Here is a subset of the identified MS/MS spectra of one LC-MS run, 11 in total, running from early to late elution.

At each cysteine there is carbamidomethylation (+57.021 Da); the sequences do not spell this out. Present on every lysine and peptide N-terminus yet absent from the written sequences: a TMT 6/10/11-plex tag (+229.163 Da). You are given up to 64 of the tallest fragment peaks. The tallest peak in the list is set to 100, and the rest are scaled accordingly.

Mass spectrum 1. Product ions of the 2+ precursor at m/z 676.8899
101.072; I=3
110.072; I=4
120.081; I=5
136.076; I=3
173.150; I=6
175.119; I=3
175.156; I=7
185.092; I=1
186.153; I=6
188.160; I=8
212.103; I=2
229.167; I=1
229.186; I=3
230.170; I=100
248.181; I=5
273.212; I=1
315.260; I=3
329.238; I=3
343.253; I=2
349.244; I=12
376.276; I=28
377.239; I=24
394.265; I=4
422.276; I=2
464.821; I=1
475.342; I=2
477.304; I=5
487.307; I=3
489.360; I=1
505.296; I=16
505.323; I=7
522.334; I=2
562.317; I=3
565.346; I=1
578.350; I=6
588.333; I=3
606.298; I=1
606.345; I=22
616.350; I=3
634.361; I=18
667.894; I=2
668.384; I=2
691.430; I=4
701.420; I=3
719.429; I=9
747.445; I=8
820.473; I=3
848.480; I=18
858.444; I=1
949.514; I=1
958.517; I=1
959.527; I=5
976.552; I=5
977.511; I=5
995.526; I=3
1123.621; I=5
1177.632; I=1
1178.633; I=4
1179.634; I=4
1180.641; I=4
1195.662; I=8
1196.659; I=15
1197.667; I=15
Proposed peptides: {"FQTIEEK": "firm, 99%"}
Ion assignments:
101.072; I=3 "imm Q"
110.072; I=4 "unknown"
120.081; I=5 "imm F"
136.076; I=3 "unknown"
173.150; I=6 "unknown"
175.119; I=3 "unknown"
175.156; I=7 "unknown"
185.092; I=1 "unknown"
186.153; I=6 "unknown"
188.160; I=8 "unknown"
212.103; I=2 "unknown"
229.167; I=1 "unknown"
229.186; I=3 "unknown"
230.170; I=100 "cleaved tag"
248.181; I=5 "unknown"
273.212; I=1 "unknown"
315.260; I=3 "unknown"
329.238; I=3 "unknown"
343.253; I=2 "unknown"
349.244; I=12 "a1"
376.276; I=28 "y1"
377.239; I=24 "b1"
394.265; I=4 "unknown"
422.276; I=2 "unknown"
464.821; I=1 "unknown"
475.342; I=2 "unknown"
477.304; I=5 "a2"
487.307; I=3 "y2-H2O"
489.360; I=1 "unknown"
505.296; I=16 "b2"
505.323; I=7 "y2"
522.334; I=2 "unknown"
562.317; I=3 "unknown"
565.346; I=1 "unknown"
578.350; I=6 "a3"
588.333; I=3 "b3-H2O"
606.298; I=1 "unknown"
606.345; I=22 "b3"
616.350; I=3 "y3-H2O"
634.361; I=18 "y3"
667.894; I=2 "precursor-H2O++"
668.384; I=2 "precursor-NH3++"
691.430; I=4 "a4"
701.420; I=3 "b4-H2O"
719.429; I=9 "b4"
747.445; I=8 "y4"
820.473; I=3 "a5"
848.480; I=18 "b5"
858.444; I=1 "unknown"
949.514; I=1 "a6"
958.517; I=1 "unknown"
959.527; I=5 "y6-NH3"
976.552; I=5 "y6"
977.511; I=5 "b6"
995.526; I=3 "unknown"
1123.621; I=5 "unknown"
1177.632; I=1 "unknown"
1178.633; I=4 "unknown"
1179.634; I=4 "unknown"
1180.641; I=4 "unknown"
1195.662; I=8 "unknown"
1196.659; I=15 "unknown"
1197.667; I=15 "unknown"

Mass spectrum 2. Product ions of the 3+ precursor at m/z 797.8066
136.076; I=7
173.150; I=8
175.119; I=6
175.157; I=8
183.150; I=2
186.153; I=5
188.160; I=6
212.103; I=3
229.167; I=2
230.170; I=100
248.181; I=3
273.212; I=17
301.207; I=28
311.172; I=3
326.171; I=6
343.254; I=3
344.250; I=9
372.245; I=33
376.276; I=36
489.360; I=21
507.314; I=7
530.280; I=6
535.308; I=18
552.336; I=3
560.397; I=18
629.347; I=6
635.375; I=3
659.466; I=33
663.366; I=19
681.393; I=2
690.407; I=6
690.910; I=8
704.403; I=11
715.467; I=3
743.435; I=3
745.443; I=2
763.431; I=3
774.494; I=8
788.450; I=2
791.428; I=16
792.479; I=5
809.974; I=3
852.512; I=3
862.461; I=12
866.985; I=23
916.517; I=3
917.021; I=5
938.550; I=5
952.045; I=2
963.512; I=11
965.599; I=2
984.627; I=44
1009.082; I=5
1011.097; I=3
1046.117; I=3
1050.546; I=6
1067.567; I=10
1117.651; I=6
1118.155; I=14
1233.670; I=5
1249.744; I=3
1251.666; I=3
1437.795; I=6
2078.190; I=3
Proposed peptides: {"AAYQQATSKPLDVALK": "firm, 99%"}
Ion assignments:
136.076; I=7 "imm Y"
173.150; I=8 "unknown"
175.119; I=6 "unknown"
175.157; I=8 "unknown"
183.150; I=2 "unknown"
186.153; I=5 "unknown"
188.160; I=6 "unknown"
212.103; I=3 "unknown"
229.167; I=2 "unknown"
230.170; I=100 "cleaved tag"
248.181; I=3 "unknown"
273.212; I=17 "a1"
301.207; I=28 "b1"
311.172; I=3 "unknown"
326.171; I=6 "int(PLD)"
343.254; I=3 "unknown"
344.250; I=9 "a2"
372.245; I=33 "b2"
376.276; I=36 "y1"
489.360; I=21 "y2"
507.314; I=7 "a3"
530.280; I=6 "unknown"
535.308; I=18 "b3"
552.336; I=3 "unknown"
560.397; I=18 "y3"
629.347; I=6 "unknown"
635.375; I=3 "a4"
659.466; I=33 "y4"
663.366; I=19 "b4"
681.393; I=2 "unknown"
690.407; I=6 "unknown"
690.910; I=8 "unknown"
704.403; I=11 "b9++"
715.467; I=3 "unknown"
743.435; I=3 "unknown"
745.443; I=2 "unknown"
763.431; I=3 "a5"
774.494; I=8 "y5"
788.450; I=2 "unknown"
791.428; I=16 "b5"
792.479; I=5 "unknown"
809.974; I=3 "unknown"
852.512; I=3 "unknown"
862.461; I=12 "b6"
866.985; I=23 "b12++"
916.517; I=3 "b13++"
917.021; I=5 "b13++ isotope"
938.550; I=5 "unknown"
952.045; I=2 "b14++"
963.512; I=11 "b7"
965.599; I=2 "unknown"
984.627; I=44 "y7"
1009.082; I=5 "unknown"
1011.097; I=3 "unknown"
1046.117; I=3 "y15++"
1050.546; I=6 "b8"
1067.567; I=10 "unknown"
1117.651; I=6 "unknown"
1118.155; I=14 "unknown"
1233.670; I=5 "unknown"
1249.744; I=3 "unknown"
1251.666; I=3 "unknown"
1437.795; I=6 "unknown"
2078.190; I=3 "unknown"

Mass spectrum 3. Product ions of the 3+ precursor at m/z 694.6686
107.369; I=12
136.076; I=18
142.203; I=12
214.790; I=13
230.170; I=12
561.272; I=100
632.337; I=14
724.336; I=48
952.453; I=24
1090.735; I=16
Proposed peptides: {"TDDYLDQPCIETINR": "good, 90%"}
Ion assignments:
107.369; I=12 "unknown"
136.076; I=18 "imm Y"
142.203; I=12 "unknown"
214.790; I=13 "unknown"
230.170; I=12 "cleaved tag"
561.272; I=100 "b3"
632.337; I=14 "y5"
724.336; I=48 "b4"
952.453; I=24 "b6"
1090.735; I=16 "unknown"

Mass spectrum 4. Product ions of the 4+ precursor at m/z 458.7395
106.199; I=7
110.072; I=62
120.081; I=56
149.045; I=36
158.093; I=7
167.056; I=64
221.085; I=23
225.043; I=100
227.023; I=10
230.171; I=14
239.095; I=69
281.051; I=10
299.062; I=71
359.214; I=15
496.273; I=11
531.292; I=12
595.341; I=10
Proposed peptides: {"EHVFFQHFIEGGR": "good, 90%"}
Ion assignments:
106.199; I=7 "unknown"
110.072; I=62 "imm H"
120.081; I=56 "imm F"
149.045; I=36 "unknown"
158.093; I=7 "y1-NH3"
167.056; I=64 "unknown"
221.085; I=23 "unknown"
225.043; I=100 "unknown"
227.023; I=10 "unknown"
230.171; I=14 "cleaved tag"
239.095; I=69 "unknown"
281.051; I=10 "unknown"
299.062; I=71 "unknown"
359.214; I=15 "b1"
496.273; I=11 "b2"
531.292; I=12 "y5"
595.341; I=10 "b3"

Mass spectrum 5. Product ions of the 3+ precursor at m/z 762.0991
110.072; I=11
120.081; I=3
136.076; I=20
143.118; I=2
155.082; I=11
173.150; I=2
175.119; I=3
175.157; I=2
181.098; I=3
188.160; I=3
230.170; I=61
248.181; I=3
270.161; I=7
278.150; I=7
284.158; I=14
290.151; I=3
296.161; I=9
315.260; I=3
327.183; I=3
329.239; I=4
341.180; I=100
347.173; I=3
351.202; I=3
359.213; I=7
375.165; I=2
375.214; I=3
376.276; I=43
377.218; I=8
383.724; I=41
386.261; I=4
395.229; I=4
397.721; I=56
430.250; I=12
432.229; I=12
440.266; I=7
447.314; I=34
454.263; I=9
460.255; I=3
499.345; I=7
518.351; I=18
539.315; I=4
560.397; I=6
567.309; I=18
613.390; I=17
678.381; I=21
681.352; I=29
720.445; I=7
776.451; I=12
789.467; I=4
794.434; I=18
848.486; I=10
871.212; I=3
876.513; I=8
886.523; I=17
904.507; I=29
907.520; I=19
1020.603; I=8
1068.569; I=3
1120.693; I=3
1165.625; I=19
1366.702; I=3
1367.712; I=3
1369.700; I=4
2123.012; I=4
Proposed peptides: {"EAHNIIIVPGYGLCAAK": "firm, 99%"}
Ion assignments:
110.072; I=11 "imm H"
120.081; I=3 "unknown"
136.076; I=20 "imm Y"
143.118; I=2 "unknown"
155.082; I=11 "int(PG)"
173.150; I=2 "unknown"
175.119; I=3 "unknown"
175.157; I=2 "unknown"
181.098; I=3 "unknown"
188.160; I=3 "unknown"
230.170; I=61 "cleaved tag"
248.181; I=3 "unknown"
270.161; I=7 "unknown"
278.150; I=7 "unknown"
284.158; I=14 "b3++"
290.151; I=3 "unknown"
296.161; I=9 "unknown"
315.260; I=3 "unknown"
327.183; I=3 "unknown"
329.239; I=4 "unknown"
341.180; I=100 "b4++"
347.173; I=3 "unknown"
351.202; I=3 "unknown"
359.213; I=7 "b1"
375.165; I=2 "int(PGYG)"
375.214; I=3 "unknown"
376.276; I=43 "y1"
377.218; I=8 "unknown"
383.724; I=41 "unknown"
386.261; I=4 "unknown"
395.229; I=4 "unknown"
397.721; I=56 "b5++"
430.250; I=12 "b2"
432.229; I=12 "unknown"
440.266; I=7 "unknown"
447.314; I=34 "y2"
454.263; I=9 "b6++"
460.255; I=3 "unknown"
499.345; I=7 "unknown"
518.351; I=18 "y3"
539.315; I=4 "a3"
560.397; I=6 "unknown"
567.309; I=18 "b3"
613.390; I=17 "unknown"
678.381; I=21 "y4"
681.352; I=29 "b4"
720.445; I=7 "unknown"
776.451; I=12 "unknown"
789.467; I=4 "unknown"
794.434; I=18 "b5"
848.486; I=10 "y6"
871.212; I=3 "unknown"
876.513; I=8 "unknown"
886.523; I=17 "unknown"
904.507; I=29 "unknown"
907.520; I=19 "b6"
1020.603; I=8 "b7"
1068.569; I=3 "y8"
1120.693; I=3 "unknown"
1165.625; I=19 "y9"
1366.702; I=3 "unknown"
1367.712; I=3 "unknown"
1369.700; I=4 "unknown"
2123.012; I=4 "unknown"

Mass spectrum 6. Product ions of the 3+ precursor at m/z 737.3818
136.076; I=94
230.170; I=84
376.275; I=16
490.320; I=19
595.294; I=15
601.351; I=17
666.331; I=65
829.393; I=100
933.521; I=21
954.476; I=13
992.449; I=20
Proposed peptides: {"DYSAYYATISDLQNK": "firm, 99%"}
Ion assignments:
136.076; I=94 "imm Y"
230.170; I=84 "cleaved tag"
376.275; I=16 "y1"
490.320; I=19 "y2"
595.294; I=15 "b3"
601.351; I=17 "y3-NH3"
666.331; I=65 "b4"
829.393; I=100 "b5"
933.521; I=21 "y6"
954.476; I=13 "unknown"
992.449; I=20 "b6"

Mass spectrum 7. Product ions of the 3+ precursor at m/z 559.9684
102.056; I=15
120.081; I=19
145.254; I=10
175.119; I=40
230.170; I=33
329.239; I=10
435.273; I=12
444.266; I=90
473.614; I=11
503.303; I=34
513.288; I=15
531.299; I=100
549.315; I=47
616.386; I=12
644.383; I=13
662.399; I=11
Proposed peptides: {"VDSLQDEINFLR": "firm, 99%"}
Ion assignments:
102.056; I=15 "imm E"
120.081; I=19 "imm F"
145.254; I=10 "unknown"
175.119; I=40 "y1"
230.170; I=33 "cleaved tag"
329.239; I=10 "b1"
435.273; I=12 "y3"
444.266; I=90 "b2"
473.614; I=11 "unknown"
503.303; I=34 "a3"
513.288; I=15 "b3-H2O"
531.299; I=100 "b3"
549.315; I=47 "y4"
616.386; I=12 "a4"
644.383; I=13 "b4"
662.399; I=11 "y5"

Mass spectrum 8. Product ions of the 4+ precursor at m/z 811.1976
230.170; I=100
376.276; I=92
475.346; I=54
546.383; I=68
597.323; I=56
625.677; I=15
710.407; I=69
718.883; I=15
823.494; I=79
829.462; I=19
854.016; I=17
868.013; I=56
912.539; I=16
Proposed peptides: {"YGFLLPESQIKPTCEETMLAVK": "good, 90%"}
Ion assignments:
230.170; I=100 "cleaved tag"
376.276; I=92 "y1"
475.346; I=54 "y2"
546.383; I=68 "y3"
597.323; I=56 "b3"
625.677; I=15 "unknown"
710.407; I=69 "b4"
718.883; I=15 "unknown"
823.494; I=79 "b5"
829.462; I=19 "unknown"
854.016; I=17 "unknown"
868.013; I=56 "b11++"
912.539; I=16 "int(PESQIK)"

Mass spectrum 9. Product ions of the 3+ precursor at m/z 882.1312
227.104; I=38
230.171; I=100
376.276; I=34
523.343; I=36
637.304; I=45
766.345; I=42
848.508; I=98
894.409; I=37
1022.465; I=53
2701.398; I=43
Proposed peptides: {"EYDEQQTNILLGYPEVFK": "good, 90%"}
Ion assignments:
227.104; I=38 "int(PE)"
230.171; I=100 "cleaved tag"
376.276; I=34 "y1"
523.343; I=36 "y2"
637.304; I=45 "b3"
766.345; I=42 "b4"
848.508; I=98 "y5"
894.409; I=37 "b5"
1022.465; I=53 "b6"
2701.398; I=43 "unknown"

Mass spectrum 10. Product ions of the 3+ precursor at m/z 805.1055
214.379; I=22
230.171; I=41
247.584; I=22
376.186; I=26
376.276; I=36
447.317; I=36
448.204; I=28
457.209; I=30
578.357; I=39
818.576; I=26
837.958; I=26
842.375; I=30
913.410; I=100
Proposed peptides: {"YAMCSALAASALPSLVMAK": "good, 90%"}
Ion assignments:
214.379; I=22 "unknown"
230.171; I=41 "cleaved tag"
247.584; I=22 "unknown"
376.186; I=26 "unknown"
376.276; I=36 "y1"
447.317; I=36 "y2"
448.204; I=28 "unknown"
457.209; I=30 "unknown"
578.357; I=39 "y3"
818.576; I=26 "unknown"
837.958; I=26 "unknown"
842.375; I=30 "b5"
913.410; I=100 "b6"

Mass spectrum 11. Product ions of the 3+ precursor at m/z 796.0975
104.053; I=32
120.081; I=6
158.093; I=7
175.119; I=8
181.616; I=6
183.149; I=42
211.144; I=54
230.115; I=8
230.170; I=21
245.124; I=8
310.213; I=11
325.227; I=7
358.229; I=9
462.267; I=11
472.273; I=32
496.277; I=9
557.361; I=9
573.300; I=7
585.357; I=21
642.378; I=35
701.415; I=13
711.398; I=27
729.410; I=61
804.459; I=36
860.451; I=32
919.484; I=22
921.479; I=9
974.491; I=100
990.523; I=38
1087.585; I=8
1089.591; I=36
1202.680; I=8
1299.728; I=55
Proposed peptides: {"QGGLGSMNIPLVADLTQSISR": "firm, 99%"}
Ion assignments:
104.053; I=32 "imm M"
120.081; I=6 "unknown"
158.093; I=7 "y1-NH3"
175.119; I=8 "y1"
181.616; I=6 "unknown"
183.149; I=42 "int(IP-CO)"
211.144; I=54 "int(IP)"
230.115; I=8 "int(TQ)"
230.170; I=21 "cleaved tag"
245.124; I=8 "y2-NH3"
310.213; I=11 "int(PLV)"
325.227; I=7 "unknown"
358.229; I=9 "b1"
462.267; I=11 "y4"
472.273; I=32 "b3"
496.277; I=9 "int(PLVAD)"
557.361; I=9 "a4"
573.300; I=7 "y5-NH3"
585.357; I=21 "b4"
642.378; I=35 "b5"
701.415; I=13 "a6"
711.398; I=27 "b6-H2O"
729.410; I=61 "b6"
804.459; I=36 "y7"
860.451; I=32 "b7"
919.484; I=22 "y8"
921.479; I=9 "unknown"
974.491; I=100 "b8"
990.523; I=38 "y9"
1087.585; I=8 "b9"
1089.591; I=36 "y10"
1202.680; I=8 "y11"
1299.728; I=55 "y12"

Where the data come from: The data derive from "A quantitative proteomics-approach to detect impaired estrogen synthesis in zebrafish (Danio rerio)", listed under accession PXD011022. This one is from Danio rerio. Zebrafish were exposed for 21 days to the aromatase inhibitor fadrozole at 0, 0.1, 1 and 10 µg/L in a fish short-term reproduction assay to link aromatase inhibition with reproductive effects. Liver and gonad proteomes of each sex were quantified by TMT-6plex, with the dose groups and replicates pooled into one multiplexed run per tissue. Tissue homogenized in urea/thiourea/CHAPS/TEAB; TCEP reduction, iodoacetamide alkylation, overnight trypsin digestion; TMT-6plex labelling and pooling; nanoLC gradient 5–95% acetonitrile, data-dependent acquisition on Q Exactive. Conditions of this sample: material: testis; time: 21 days exposure. The digest was prepared with trypsin. Spectrometer: Q Exactive.